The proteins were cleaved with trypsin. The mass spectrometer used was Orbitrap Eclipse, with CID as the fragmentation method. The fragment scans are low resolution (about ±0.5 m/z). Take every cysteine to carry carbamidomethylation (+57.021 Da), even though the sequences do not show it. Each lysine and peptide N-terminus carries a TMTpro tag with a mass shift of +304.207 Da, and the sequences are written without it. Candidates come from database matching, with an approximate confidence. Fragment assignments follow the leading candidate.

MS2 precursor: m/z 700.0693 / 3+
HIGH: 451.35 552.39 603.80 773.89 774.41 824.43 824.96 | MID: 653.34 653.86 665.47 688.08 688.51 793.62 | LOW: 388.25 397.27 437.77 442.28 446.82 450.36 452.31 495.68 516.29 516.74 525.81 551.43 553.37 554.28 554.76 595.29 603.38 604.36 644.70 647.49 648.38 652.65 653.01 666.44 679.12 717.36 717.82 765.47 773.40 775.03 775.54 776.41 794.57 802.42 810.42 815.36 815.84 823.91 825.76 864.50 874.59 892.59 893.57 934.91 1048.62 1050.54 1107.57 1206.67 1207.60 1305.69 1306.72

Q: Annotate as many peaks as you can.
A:
451.35  y1
552.39  y2
665.47  y3
793.62  y4
397.27  y4++
892.59  y5
446.82  y5++
1048.62  y7
864.50  b5
1050.54  b6
525.81  b6++
1107.57  b7
554.28  b7++
1206.67  b8
603.80  b8++
1305.69  b9
653.34  b9++
717.36  b10++
773.89  b11++
824.43  b12++
647.49  y3-H2O
874.59  y5-H2O
452.31  y1 isotope
553.37  y2 isotope
648.38  y3-H2O isotope
666.44  y3 isotope
794.57  y4 isotope
893.57  y5 isotope
1207.60  b8 isotope
1306.72  b9 isotope

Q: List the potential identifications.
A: GWTNTWGVVQLTK
Match probability: 99%
Alternative assignments: none in contention

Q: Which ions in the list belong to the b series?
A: b5, b6, b7, b8, b9, b10, b11 and b12.

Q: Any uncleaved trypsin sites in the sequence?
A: Zero.

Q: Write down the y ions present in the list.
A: y1, y2, y3, y4, y5 and y7.

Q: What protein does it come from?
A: Dimeric protein (KY5_3683c, A0A291QAI4), residues 281 to 293.